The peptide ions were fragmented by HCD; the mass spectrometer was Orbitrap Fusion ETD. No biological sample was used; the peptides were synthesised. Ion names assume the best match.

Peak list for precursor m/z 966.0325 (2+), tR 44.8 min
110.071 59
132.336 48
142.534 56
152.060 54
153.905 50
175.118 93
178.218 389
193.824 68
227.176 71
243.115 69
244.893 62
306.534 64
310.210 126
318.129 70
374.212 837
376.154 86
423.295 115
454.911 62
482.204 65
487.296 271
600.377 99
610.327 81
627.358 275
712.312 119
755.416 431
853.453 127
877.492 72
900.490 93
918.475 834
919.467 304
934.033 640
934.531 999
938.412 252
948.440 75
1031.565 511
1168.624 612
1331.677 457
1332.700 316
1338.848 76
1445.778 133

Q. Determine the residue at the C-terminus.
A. Arginine [R].

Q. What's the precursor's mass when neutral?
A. 1930.050 Da [(m/z − 1.00728) × 2].

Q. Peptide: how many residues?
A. Residues: 16.

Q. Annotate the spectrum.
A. 110.071 (H immonium) | 175.118 (y1) | 227.176 (b2) | 310.210 (b3-CH4SO) | 374.212 (b3) | 423.295 (b4-CH4SO) | 487.296 (b4) | 600.377 (b5) | 610.327 (y5-NH3) | 627.358 (y5) | 755.416 (y7) | 918.475 (y8) | 919.467 (y8 iso1) | 934.033 (p-CH4SO^2) | 934.531 (p-CH4SO^2 iso1) | 1031.565 (y9) | 1168.624 (y10) | 1331.677 (y11) | 1332.700 (y11 iso1)

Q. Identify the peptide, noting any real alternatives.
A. IIM(+15.99)ILYHLYGAPIQNR
Conf.: 99%

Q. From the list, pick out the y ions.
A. y1, y5, y7, y8, y9, y10 and y11.

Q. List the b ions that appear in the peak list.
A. b2, b3, b4 and b5.